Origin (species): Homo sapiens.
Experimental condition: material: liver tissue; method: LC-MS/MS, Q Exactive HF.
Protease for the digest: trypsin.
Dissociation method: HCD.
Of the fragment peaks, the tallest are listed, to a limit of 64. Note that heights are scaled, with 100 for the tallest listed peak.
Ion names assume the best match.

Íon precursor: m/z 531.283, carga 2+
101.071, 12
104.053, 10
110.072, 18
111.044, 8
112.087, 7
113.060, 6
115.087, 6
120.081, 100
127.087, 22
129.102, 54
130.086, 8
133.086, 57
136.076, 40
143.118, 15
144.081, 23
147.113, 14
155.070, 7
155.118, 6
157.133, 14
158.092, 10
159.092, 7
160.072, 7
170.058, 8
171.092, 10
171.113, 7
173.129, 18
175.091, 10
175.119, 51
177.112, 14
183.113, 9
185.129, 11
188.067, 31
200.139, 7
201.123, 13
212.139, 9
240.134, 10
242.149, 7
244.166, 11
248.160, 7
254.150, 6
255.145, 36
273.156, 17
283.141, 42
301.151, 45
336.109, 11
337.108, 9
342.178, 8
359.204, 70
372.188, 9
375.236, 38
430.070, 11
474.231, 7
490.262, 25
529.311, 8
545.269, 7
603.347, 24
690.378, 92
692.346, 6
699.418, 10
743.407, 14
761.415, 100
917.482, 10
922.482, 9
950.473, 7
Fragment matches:
  175.12 y1
  375.24 y3
  490.26 y4
  603.35 y5
  690.38 y6
  761.42 y7
  188.07 b2
  301.15 b3
  372.19 b4
  158.09 y1-NH3
  743.41 y7-H2O
  170.06 b2-H2O
  283.14 b3-H2O
  160.07 a2
  273.16 a3
  112.09 immonium R-NH3
Proposed sequence: (carb)-GSLASLDSLR, probability 99%
Mods: carbamylation on the N-terminus
Chemical formula: C43H76N14O17
Explained intensity: 40%
Bonds covered: 7 of 9
From protein: Catenin delta-1 (CTNND1, O60716)
Precursor neutral mass: 1060.551 Da
Residues the ladder does not order: G1-S2, S8-L9